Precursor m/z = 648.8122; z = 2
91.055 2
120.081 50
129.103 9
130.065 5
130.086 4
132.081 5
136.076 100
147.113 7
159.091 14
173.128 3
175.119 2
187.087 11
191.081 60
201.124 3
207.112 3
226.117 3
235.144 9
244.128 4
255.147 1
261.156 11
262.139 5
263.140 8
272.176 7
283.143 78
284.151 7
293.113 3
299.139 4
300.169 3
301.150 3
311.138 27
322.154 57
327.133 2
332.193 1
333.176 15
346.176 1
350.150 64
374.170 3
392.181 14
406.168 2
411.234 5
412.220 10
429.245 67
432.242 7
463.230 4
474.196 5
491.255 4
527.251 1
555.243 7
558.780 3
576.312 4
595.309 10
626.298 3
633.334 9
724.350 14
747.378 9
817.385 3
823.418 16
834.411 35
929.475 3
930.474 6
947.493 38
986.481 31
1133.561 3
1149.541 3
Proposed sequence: FYYVEYVADK, high
Formula: C64H85N11O18
Share of listed intensity explained: 48%
Bond coverage: 9 of 9
Protein: Uncharacterized protein (PSYICH_LOCUS5385, A0A9P0CUI9)
Residues: 133-142
Measured neutral mass: 1295.610 Da
Peak identities:
91.055 2 ?
120.081 50 Imm-F
129.103 9 y1-H2O
130.065 5 ?
130.086 4 y1-NH3
132.081 5 ?
136.076 100 Imm-Y
147.113 7 y1
159.091 14 ?
173.128 3 ?
175.119 2 ?
187.087 11 ?
191.081 60 ?
201.124 3 ?
207.112 3 ?
226.117 3 ?
235.144 9 int YV-CO
244.128 4 y2-H2O
255.147 1 ?
261.156 11 ?
262.139 5 y2
263.140 8 int YV
272.176 7 ?
283.143 78 a2
284.151 7 ?
293.113 3 int EY
299.139 4 int YY-CO
300.169 3 ?
301.150 3 ?
311.138 27 b2
322.154 57 ?
327.133 2 int YY
332.193 1 ?
333.176 15 y3
346.176 1 ?
350.150 64 ?
374.170 3 int YVE-H2O
392.181 14 int YVE
406.168 2 ?
411.234 5 ?
412.220 10 ?
429.245 67 ?
432.242 7 y4
463.230 4 ?
474.196 5 b3
491.255 4 ?
527.251 1 ?
555.243 7 int YYVE
558.780 3 ?
576.312 4 ?
595.309 10 y5
626.298 3 ?
633.334 9 ?
724.350 14 y6
747.378 9 ?
817.385 3 ?
823.418 16 y7
834.411 35 ?
929.475 3 ?
930.474 6 ?
947.493 38 ?
986.481 31 y8
1133.561 3 ?
1149.541 3 y9
Probably mixed in: YWLSNGFPANK [z=2] - y2 261.156, y3 332.193, b2 350.150, y4 429.245, b3 463.230, y5 576.312, y6 633.334, y7 747.378, y8 834.411, y9 947.493

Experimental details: Source organism: Psylliodes chrysocephalus. The sample: material: whole body, adult females (pool of 4). The proteins had been digested by trypsin. Spectra were recorded on Q Exactive using HCD fragmentation.